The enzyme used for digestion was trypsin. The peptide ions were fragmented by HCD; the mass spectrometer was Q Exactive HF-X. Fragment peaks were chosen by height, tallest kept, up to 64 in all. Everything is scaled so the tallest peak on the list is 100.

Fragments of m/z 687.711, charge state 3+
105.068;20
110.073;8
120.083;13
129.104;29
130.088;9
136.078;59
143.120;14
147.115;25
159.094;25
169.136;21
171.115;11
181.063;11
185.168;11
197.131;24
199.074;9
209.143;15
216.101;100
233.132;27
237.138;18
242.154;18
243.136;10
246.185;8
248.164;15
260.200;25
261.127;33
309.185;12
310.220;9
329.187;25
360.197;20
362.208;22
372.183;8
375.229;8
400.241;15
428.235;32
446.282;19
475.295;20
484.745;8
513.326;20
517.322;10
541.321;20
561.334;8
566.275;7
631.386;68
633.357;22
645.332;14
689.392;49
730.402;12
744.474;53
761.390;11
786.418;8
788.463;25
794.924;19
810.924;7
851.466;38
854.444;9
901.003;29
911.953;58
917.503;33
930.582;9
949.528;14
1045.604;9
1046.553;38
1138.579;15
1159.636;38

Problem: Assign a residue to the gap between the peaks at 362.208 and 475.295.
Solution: Observed 113.087, residue mass 113.084, matched to leucine or isoleucine (L/I).

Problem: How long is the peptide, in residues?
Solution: It contains 19 residues.

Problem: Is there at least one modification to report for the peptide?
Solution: Negative.

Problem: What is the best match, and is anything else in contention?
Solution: YPVIENGDKDSVIGVINTK, 0.99

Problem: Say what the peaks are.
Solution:
* 129.104 = y1-H2O+
* 130.088 = y1-NH3+
* 136.078 = imm Y
* 147.115 = y1+
* 233.132 = a2+
* 248.164 = y2+
* 261.127 = b2+
* 310.220 = PVI internal
* 329.187 = INT internal
* 360.197 = b3+
* 362.208 = y3+
* 475.295 = y4+
* 566.275 = b10++
* 631.386 = y6+
* 633.357 = y18+++
* 730.402 = y14++
* 744.474 = y7+
* 786.418 = y15-NH3++
* 794.924 = y15++
* 851.466 = y16++
* 901.003 = y17++
* 930.582 = y9+
* 949.528 = y18++
* 1045.604 = y10+